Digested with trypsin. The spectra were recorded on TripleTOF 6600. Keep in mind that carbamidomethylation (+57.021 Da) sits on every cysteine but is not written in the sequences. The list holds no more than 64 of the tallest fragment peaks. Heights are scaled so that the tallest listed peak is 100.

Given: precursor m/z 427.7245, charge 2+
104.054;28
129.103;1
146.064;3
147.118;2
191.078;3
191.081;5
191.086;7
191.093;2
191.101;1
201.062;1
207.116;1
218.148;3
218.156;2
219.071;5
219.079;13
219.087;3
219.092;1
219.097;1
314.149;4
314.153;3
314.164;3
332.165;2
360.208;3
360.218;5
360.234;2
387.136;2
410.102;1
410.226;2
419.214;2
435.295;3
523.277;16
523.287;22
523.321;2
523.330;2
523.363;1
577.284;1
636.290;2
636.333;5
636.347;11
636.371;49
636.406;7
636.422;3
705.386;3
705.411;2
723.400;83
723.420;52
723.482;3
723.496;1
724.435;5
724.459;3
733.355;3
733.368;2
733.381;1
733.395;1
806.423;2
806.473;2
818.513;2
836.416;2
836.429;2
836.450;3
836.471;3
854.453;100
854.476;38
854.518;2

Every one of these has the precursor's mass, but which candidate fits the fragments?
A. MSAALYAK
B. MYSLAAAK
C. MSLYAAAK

C - MSLYAAAK. For the b and y ions, the match counts are 4 for A, 3 for B and 7 for C.

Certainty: very high, 99%
Peaks accounted for:
ion	m/z
imm M	104.054
y1-H2O	129.103
a2	191.086
y2	218.148
b2	219.079
b3-H2O	314.153
b3	332.165
y4	360.218
p-NH3 2+	419.214
y5	523.287
y6	636.371
y7-H2O	705.386
y7	723.400